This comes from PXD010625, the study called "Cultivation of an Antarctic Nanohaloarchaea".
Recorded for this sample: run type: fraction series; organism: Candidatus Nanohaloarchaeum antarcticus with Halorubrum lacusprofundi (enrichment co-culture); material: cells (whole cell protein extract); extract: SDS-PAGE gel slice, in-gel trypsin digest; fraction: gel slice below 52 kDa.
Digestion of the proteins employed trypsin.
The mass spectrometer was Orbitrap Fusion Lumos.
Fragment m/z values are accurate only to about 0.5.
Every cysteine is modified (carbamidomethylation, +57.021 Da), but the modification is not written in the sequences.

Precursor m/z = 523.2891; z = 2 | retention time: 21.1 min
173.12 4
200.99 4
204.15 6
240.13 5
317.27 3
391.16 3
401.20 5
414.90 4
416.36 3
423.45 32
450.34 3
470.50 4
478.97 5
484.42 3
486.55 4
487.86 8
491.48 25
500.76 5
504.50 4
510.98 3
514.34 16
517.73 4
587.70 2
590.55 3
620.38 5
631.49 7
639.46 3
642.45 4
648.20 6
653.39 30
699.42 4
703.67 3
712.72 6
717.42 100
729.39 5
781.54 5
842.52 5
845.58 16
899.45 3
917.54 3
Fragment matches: {"y2 +GK": 204.15, "y3 +I": 317.27, "y4 +V": 416.36, "y6 +GM[Oxidation]": 620.38, "y7 +P": 717.42, "y8 +K": 845.58, "y8++": 423.45, "y9++ +E": 487.86, "b2 +AE": 200.99, "b7": 729.39, "b8 +I": 842.52, "b9 +G": 899.45, "y7-H2O": 699.42, "a2": 173.12, "prec-H2O++": 514.34}
Suggested sequence: AEKPGM[Oxidation]VIGK (firm)
Formula: C45H80N12O14S; Calculated mass: 1044.5638 Da; Backbone bonds with an ion: 8 of 9; Neutral mass: 1044.564 Da; Residues the ladder does not order: G5-M6